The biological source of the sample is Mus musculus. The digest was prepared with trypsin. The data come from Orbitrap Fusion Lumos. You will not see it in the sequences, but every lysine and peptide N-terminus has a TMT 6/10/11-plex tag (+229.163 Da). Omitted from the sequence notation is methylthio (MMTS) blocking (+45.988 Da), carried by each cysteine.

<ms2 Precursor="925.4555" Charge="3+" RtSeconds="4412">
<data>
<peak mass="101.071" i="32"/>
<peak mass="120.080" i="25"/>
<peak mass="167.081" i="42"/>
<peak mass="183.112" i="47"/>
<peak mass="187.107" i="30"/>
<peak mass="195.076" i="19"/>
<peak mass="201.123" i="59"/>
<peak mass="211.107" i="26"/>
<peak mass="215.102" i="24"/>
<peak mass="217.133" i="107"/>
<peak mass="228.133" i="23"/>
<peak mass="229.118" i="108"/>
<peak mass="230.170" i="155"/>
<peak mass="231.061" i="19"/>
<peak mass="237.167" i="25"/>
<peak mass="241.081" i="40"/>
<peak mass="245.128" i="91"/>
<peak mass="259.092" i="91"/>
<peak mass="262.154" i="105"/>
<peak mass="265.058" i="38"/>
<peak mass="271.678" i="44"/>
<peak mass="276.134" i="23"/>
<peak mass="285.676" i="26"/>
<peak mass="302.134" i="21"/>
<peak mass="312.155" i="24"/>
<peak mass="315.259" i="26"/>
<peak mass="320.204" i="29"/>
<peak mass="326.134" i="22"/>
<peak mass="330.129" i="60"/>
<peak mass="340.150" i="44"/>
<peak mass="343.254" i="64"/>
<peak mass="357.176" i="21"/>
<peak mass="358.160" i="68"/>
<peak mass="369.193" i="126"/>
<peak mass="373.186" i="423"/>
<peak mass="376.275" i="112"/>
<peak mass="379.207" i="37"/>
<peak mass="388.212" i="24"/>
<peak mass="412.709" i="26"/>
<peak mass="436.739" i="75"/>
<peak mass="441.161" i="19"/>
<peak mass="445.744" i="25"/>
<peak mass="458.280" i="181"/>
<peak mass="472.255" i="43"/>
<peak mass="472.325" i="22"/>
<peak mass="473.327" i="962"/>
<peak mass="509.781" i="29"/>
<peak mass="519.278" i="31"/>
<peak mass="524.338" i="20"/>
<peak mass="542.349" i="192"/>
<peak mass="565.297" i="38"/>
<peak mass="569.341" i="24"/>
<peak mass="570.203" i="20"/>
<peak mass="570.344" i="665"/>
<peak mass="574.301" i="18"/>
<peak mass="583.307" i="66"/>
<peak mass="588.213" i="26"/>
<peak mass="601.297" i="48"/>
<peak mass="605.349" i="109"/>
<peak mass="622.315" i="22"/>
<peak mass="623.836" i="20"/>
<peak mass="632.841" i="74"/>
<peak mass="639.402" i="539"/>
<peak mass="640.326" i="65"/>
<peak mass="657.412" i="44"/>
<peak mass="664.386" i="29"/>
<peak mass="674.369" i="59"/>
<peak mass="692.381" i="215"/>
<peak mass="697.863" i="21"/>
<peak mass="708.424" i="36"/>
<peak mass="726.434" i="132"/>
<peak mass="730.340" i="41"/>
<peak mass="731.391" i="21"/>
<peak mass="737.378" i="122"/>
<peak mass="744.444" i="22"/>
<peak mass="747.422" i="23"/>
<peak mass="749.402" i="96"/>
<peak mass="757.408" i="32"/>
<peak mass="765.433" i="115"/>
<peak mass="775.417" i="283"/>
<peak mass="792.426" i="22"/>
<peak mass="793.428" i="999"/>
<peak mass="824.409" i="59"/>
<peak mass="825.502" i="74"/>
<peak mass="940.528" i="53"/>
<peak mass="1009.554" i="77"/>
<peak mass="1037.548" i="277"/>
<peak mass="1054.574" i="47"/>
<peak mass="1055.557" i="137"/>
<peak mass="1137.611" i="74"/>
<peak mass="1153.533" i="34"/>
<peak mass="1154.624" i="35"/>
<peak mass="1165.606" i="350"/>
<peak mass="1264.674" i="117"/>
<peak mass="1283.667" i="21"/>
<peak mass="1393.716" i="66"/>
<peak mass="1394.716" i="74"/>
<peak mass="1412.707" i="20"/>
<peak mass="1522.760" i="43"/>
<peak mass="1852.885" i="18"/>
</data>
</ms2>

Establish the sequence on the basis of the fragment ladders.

The precursor has m/z 925.4555 and charge 3+, which gives a neutral mass of 2773.345 Da.

Here is the y series, read from the C-terminus and starting from water plus a proton (19.018):
y1 376.275: +357.257 = K(+229.16)
y2 473.327: +97.052 = P
y3 640.326: +166.999 = S(+79.97)
y4 737.378: +97.052 = P
y5 824.409: +87.031 = S
y ion 1153.533: +329.124 = an unassigned stretch
Last y ion to whole peptide (MH+): 1620.82 = an unassigned stretch

Starting from a proton (1.007), the b series reads from the N-terminus:
b1 343.254: +342.247 = L/I with the terminal +229.16
b2 458.280: +115.026 = D
b3 605.349: +147.069 = F
b4 692.381: +87.032 = S
b5 793.428: +101.047 = T
b7 1037.548: +244.120 = a gap that could be F + P, or L/I + M
b8 1165.606: +128.058 = Q
b9 1264.674: +99.068 = V
b10 1393.716: +129.042 = E
b11 1522.760: +129.044 = E

The complement of y 1153.533 lies 99.07 from b 1522.760: V

Partial sequence: LDFST<244.120>QVEEV<329.124>SPS[+79.9663]PK. Any L could be I.

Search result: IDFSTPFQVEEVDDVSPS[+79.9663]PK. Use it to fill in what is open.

PF accounts for the 244.120 gap (calc. 244.121).
DDV accounts for the 329.124 gap (calc. 329.122).
Calculated mass 2773.351 Da; observed 2773.345 Da.

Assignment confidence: high, 99%
Marked peaks: 793.428 [b(5)] | 473.327 [y(2)] | 639.402 [y(4)-H3PO4] | 373.186 [PFQ internal] | 1165.606 [b(8)] | 775.417 [b(5)-H2O] | 1037.548 [b(7)] | 692.381 [b(4)] | 542.349 [y(3)-H3PO4] | 458.280 [b(2)] | 230.170 [cleaved tag] | 1055.557 [y(8)-H3PO4] | 726.434 [y(5)-H3PO4] | 369.193 [y(4)²⁺] | 737.378 [y(4)] | 1264.674 [b(9)] | 765.433 [a(5)] | 376.275 [y(1)] | 605.349 [b(3)] | 229.118 [VE internal] | 217.133 [PF-CO internal] | 245.128 [PF internal] | 259.092 [EE internal] | 1009.554 [a(7)] | 825.502 [y(6)-H3PO4] | 1137.611 [a(8)] | 1394.716 [b(10) 13C] | 358.160 [VEE internal] | 1393.716 [b(10)] | 640.326 [y(3)] | 343.254 [b(1)] | 330.129 [VDD internal] | 824.409 [y(5)] | 201.123 [VE-CO internal] | 674.369 [b(4)-H2O] | 940.528 [y(7)-H3PO4] | 601.297 [PFQVE internal] | 340.150 [VEE-H2O internal] | 271.678 [y(3)-H3PO4²⁺] | 472.255 [PFQV internal] | 1522.760 [b(11)] | 730.340 [PFQVEE internal] | 241.081 [EE-H2O internal] | 265.058 [PS[+79.9663] internal] | 1154.624 [y(9)-H3PO4] | 1153.533 [y(8)] | 101.071 [imm. Q] | 187.107 [VS internal] | 320.204 [y(4)-H3PO4²⁺] | 664.386 [a(4)] | 412.709 [y(5)²⁺] | 211.107 [VE-H2O internal] | 315.259 [a(1)] | 237.167 [y(2)²⁺] | 120.080 [imm. F] | 312.155 [y(3)-NH3²⁺] | 215.102 [VD internal] | 228.133 [QV internal] | 276.134 [FQ internal] | 622.315 [y(3)-H2O] | 1283.667 [y(10)-H3PO4] | 357.176 [QVE internal] | 302.134 [DVS internal] | 1412.707 [y(11)-H3PO4] | 231.061 [DD internal]